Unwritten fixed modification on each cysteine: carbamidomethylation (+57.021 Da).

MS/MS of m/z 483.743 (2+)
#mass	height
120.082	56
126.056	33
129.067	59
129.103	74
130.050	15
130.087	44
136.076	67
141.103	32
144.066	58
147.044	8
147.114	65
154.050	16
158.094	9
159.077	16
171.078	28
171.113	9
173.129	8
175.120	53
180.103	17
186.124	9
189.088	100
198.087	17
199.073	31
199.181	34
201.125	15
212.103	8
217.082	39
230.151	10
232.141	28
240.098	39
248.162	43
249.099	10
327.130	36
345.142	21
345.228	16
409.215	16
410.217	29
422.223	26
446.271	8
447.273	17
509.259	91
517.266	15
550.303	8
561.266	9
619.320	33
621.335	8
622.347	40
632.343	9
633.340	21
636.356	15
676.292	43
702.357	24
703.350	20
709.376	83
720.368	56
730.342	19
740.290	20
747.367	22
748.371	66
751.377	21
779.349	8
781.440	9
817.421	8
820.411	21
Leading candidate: (+42.01)-SQSISSSTK
Chance of being right: 99%
Theoretical neutral mass: 965.4666 Da
Cleavages seen: 7 of 8
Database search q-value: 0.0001
Measured neutral mass: 965.471 Da
Fragment matches: 147.114 = y_1 +K; 248.162 = y_2 +T; 422.223 = y_4 +SS; 509.259 = y_5 +S; 622.347 = y_6 +I; 709.376 = y_7 +S; 130.050 = b_1 +(+42.01)-S; 345.142 = b_3 +QS; 129.103 = y_1-H2O; 130.087 = y_1-NH3; 230.151 = y_2-H2O; 820.411 = y_8-NH3; 410.217 = y_8-H2O 2+; 240.098 = b_2-H2O; 327.130 = b_3-H2O

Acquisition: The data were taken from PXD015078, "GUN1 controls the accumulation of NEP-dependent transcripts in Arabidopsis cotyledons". Organism of origin: Arabidopsis thaliana. The sample: strain: Col-0; genotype: wild type; material: seedlings (cotyledons); treatment: none (no lincomycin); time: 6 days after sowing; extract: soluble protein fraction. Protease used: trypsin. Tandem mass spectra were obtained on Q Exactive.